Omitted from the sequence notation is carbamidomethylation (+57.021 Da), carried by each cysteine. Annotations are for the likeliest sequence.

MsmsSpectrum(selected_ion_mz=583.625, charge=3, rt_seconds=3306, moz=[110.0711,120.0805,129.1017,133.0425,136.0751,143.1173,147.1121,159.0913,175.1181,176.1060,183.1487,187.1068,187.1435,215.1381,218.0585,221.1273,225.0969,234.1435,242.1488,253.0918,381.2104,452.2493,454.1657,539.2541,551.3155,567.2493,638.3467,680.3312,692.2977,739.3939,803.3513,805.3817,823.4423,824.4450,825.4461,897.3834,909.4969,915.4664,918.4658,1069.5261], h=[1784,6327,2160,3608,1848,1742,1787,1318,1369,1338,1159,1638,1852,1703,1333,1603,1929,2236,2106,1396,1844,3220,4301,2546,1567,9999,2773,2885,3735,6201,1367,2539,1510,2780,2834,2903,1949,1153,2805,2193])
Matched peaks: 147.1121 -> y1 +K | 234.1435 -> y2 +S | 381.2104 -> y3 +F | 452.2493 -> y4 +A | 551.3155 -> y5 +V | 638.3467 -> y6 +S | 739.3939 -> y7 +T | 909.4969 -> y9 +GI | 1069.5261 -> y10 +C | 225.0969 -> b2 +SH | 454.1657 -> b4 +DN | 567.2493 -> b5 +I | 680.3312 -> b6 +I | 897.3834 -> b8 +CG | 129.1017 -> y1-H2O | 539.2541 -> a5 | 187.1068 -> int(SV) | 187.1435 -> int(IT-CO) | 215.1381 -> int(IT) | 218.0585 -> int(CG) | 253.0918 -> int(HD) | 110.0711 -> Imm-H | 120.0805 -> Imm-F | 133.0425 -> Imm-C(cam)
Putative IDs:
  SHDNIICGITSVAFSK (confident, 99%)
Formula: C75H121N21O25S; Intensity explained: 69%; Protein match: Guanine nucleotide-binding protein subunit beta-1 (LOC116297525, A0A6P8I946); Location: 265-280; Neutral mass: 1747.853 Da; Specificity: one end was not made by the enzyme

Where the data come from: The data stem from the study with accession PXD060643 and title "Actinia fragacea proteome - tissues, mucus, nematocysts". Source species: Actinia fragacea. Recorded for this sample: extract: SDT buffer protein extract, trypsin digest. Proteolysis was carried out with trypsin. How were the spectra acquired? On Q Exactive HF, using HCD.